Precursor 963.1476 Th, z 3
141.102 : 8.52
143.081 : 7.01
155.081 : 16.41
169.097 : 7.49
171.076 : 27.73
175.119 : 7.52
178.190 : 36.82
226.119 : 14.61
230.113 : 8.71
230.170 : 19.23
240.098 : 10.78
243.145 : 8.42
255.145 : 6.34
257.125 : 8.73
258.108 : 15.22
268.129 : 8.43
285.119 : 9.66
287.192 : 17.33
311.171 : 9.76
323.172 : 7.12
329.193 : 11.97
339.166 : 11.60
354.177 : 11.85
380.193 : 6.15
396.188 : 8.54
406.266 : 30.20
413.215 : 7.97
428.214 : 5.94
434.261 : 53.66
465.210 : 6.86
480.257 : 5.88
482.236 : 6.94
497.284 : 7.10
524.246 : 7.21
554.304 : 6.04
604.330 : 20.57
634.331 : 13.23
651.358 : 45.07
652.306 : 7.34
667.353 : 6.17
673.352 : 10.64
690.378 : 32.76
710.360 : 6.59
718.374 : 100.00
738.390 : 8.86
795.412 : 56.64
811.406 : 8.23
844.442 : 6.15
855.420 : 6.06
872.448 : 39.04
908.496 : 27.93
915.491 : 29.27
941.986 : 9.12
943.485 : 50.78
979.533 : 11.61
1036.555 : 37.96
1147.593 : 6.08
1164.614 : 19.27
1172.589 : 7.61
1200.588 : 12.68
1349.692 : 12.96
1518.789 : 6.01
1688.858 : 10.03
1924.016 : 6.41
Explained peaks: 141.10 = int PA-CO | 143.08 = int P[Oxidation]G-CO | 155.08 = int PG | 169.10 = int PA | 171.08 = int P[Oxidation]G | 175.12 = y1 | 226.12 = int PGA | 230.17 = cleaved tag | 240.10 = int P[Oxidation]GS-H2O | 255.15 = y2-NH3 | 257.13 = int QQ | 258.11 = int P[Oxidation]GS | 268.13 = int P[Oxidation]GP | 285.12 = int P[Oxidation]GN | 287.19 = b1 | 323.17 = int PGPA | 329.19 = y3 | 339.17 = int PGAP[Oxidation] | 354.18 = int PAGQ | 380.19 = int PGPAG | 396.19 = int PGAP[Oxidation]G | 406.27 = a2 | 434.26 = b2 | 480.26 = y5-NH3 | 482.24 = int PAGQQ | 497.28 = y5 | 524.25 = int P[Oxidation]GPAGQ | 554.30 = y6 | 604.33 = b4 | 634.33 = y7-NH3 | 651.36 = y7 | 690.38 = a5 | 718.37 = b5 | 738.39 = y8 | 795.41 = y9 | 855.42 = b7-NH3 | 872.45 = b7 | 908.50 = y10 | 915.49 = a8 | 943.49 = b8 | 979.53 = y11 | 1036.56 = y12 | 1147.59 = y13-NH3 | 1164.61 = y13 | 1172.59 = a11 | 1200.59 = b11 | 1349.69 = y15
Suggested sequence: [TMT6plex]-GFP[Oxidation]GNPGAP[Oxidation]GSP[Oxidation]GPAGQQGAIGSPGPAGPR
Confidence: fair, 70%
Precursor neutral mass: 2886.421 Da

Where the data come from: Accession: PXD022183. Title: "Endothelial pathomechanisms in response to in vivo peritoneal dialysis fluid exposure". The sample was taken from Homo sapiens. The peptides come from proteins digested with trypsin. The instrument in this experiment was Q Exactive; ions were fragmented by HCD.